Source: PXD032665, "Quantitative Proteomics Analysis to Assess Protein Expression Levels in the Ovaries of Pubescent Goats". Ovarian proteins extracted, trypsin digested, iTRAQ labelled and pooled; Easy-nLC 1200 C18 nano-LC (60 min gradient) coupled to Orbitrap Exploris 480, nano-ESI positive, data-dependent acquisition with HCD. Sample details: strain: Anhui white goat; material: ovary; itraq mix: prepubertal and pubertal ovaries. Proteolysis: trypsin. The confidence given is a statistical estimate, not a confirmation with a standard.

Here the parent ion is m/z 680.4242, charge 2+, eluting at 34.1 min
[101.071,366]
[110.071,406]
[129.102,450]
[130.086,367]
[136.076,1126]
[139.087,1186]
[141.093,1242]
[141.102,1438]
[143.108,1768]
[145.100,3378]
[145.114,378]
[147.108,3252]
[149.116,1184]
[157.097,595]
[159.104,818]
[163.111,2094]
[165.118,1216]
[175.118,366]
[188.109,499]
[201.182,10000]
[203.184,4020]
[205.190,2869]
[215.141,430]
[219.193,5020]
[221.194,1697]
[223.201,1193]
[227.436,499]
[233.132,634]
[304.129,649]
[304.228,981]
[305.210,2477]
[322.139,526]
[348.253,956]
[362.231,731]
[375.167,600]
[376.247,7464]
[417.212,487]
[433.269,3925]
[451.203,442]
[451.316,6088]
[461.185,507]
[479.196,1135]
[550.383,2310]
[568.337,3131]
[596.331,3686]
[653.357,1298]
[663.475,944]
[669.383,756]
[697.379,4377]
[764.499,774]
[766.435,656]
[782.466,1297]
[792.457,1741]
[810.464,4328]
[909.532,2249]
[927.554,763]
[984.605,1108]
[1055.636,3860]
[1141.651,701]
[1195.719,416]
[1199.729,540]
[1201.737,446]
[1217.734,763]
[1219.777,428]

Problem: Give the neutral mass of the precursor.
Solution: 1358.834 Da; that is (m/z − 1.00728) times 2.

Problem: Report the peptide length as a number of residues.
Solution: It has 7 residues.

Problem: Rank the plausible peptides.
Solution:
1) (+304.21)-AGYTLVK(+304.21), 0.95

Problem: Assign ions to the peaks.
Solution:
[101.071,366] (?)
[110.071,406] (?)
[129.102,450] (?)
[130.086,367] (?)
[136.076,1126] (imm. Y)
[139.087,1186] (?)
[141.093,1242] (?)
[141.102,1438] (?)
[143.108,1768] (?)
[145.100,3378] (?)
[145.114,378] (?)
[147.108,3252] (?)
[149.116,1184] (?)
[157.097,595] (?)
[159.104,818] (?)
[163.111,2094] (?)
[165.118,1216] (?)
[175.118,366] (?)
[188.109,499] (?)
[201.182,10000] (?)
[203.184,4020] (?)
[205.190,2869] (?)
[215.141,430] (?)
[219.193,5020] (?)
[221.194,1697] (?)
[223.201,1193] (?)
[227.436,499] (?)
[233.132,634] (?)
[304.129,649] (internal-GYT-H2O)
[304.228,981] (?)
[305.210,2477] (whole tag)
[322.139,526] (internal-GYT)
[348.253,956] (a1)
[362.231,731] (?)
[375.167,600] (?)
[376.247,7464] (b1)
[417.212,487] (?)
[433.269,3925] (b2)
[451.203,442] (?)
[451.316,6088] (y1)
[461.185,507] (?)
[479.196,1135] (?)
[550.383,2310] (y2)
[568.337,3131] (a3)
[596.331,3686] (b3)
[653.357,1298] (?)
[663.475,944] (?)
[669.383,756] (a4)
[697.379,4377] (b4)
[764.499,774] (?)
[766.435,656] (?)
[782.466,1297] (a5)
[792.457,1741] (b5-H2O)
[810.464,4328] (b5)
[909.532,2249] (b6)
[927.554,763] (?)
[984.605,1108] (y6)
[1055.636,3860] (?)
[1141.651,701] (?)
[1195.719,416] (?)
[1199.729,540] (?)
[1201.737,446] (?)
[1217.734,763] (?)
[1219.777,428] (?)